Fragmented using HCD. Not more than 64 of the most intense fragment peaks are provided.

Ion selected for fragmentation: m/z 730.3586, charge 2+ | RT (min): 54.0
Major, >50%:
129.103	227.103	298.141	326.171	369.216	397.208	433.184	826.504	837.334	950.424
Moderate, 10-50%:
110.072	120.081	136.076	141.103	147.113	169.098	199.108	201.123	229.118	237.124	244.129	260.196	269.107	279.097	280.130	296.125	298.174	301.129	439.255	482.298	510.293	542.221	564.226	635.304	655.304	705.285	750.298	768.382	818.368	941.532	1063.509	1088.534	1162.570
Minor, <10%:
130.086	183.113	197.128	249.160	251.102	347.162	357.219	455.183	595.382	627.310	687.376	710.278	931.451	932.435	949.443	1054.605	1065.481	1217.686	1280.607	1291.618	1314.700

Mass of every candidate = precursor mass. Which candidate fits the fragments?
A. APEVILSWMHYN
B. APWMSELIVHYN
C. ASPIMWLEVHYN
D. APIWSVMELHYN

Select A (APEVILSWMHYN).

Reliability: near certain, 99%
Marked peaks: 110.072 is Imm-H; 136.076 is Imm-Y; 141.103 is a2; 169.098 is b2; 183.113 is LS-H2O internal; 199.108 is PE-CO internal; 201.123 is LS internal; 227.103 is PE internal; 229.118 is EV internal; 269.107 is MH internal; 279.097 is y2-NH3; 280.130 is b3-H2O; 296.125 is y2; 298.141 is b3; 301.129 is HY internal; 326.171 is PEV internal; 369.216 is a4; 397.208 is b4; 433.184 is y3; 439.255 is PEVI internal; 482.298 is a5; 510.293 is b5; 542.221 is SWMH internal; 564.226 is y4; 750.298 is y5; 837.334 is y6; 950.424 is y7; 1063.509 is y8; 1162.570 is y9; 1291.618 is y10